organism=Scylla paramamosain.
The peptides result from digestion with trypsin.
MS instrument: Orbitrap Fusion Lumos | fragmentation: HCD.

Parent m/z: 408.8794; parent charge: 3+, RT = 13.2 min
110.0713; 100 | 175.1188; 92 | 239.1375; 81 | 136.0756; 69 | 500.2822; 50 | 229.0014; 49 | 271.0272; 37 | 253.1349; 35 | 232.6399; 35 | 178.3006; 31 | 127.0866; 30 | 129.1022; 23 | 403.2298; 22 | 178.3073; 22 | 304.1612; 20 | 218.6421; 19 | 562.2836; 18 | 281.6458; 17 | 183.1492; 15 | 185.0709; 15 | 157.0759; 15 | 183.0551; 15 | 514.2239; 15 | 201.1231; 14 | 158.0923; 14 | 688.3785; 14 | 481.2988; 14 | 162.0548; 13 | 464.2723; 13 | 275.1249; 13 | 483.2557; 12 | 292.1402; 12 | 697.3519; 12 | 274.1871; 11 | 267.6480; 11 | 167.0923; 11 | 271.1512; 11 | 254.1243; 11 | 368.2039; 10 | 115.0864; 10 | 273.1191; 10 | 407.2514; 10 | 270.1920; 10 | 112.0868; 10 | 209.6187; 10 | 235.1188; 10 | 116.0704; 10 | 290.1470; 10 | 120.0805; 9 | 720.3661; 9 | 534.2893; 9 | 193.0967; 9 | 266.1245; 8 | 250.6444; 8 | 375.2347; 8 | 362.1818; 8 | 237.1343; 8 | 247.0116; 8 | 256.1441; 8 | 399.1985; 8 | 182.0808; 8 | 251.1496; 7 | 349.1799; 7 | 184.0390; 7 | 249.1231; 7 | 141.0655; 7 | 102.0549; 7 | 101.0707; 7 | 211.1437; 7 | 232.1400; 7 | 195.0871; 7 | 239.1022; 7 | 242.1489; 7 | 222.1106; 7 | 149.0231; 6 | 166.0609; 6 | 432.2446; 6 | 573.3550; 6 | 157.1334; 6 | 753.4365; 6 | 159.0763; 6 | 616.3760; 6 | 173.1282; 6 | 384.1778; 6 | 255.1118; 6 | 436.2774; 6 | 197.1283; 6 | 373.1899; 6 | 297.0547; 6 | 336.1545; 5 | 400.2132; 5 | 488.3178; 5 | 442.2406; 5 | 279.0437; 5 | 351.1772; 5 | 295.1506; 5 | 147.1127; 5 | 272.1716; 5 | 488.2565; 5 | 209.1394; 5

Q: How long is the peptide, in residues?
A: 10 residues.

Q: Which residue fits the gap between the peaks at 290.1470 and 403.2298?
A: Taking the difference yields 113.0828, in agreement with leucine or isoleucine (L/I), residue mass 113.0841.

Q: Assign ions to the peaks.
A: 110.0713 = Imm-H; 112.0868 = Imm-R-17; 136.0756 = Imm-Y; 158.0923 = y1-17; 175.1188 = y1; 250.6444 = y4^2+; 253.1349 = b4^2+; 254.1243 = b2-17; 271.1512 = b2; 273.1191 = y2-17; 281.6458 = b5^2+; 290.1470 = y2; 292.1402 = internal PHG; 351.1772 = b3-17; 368.2039 = b3; 403.2298 = y3; 483.2557 = y4-17; 500.2822 = y4; 534.2893 = a5; 562.2836 = b5; 720.3661 = y6

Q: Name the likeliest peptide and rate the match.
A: NRPHGYPLDR (confidence 0.99)

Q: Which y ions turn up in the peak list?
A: y1, y2, y3, y4 and y6.

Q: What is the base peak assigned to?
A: The identity of the m/z 110.0713 peak is Imm-H: the immonium ion of histidine.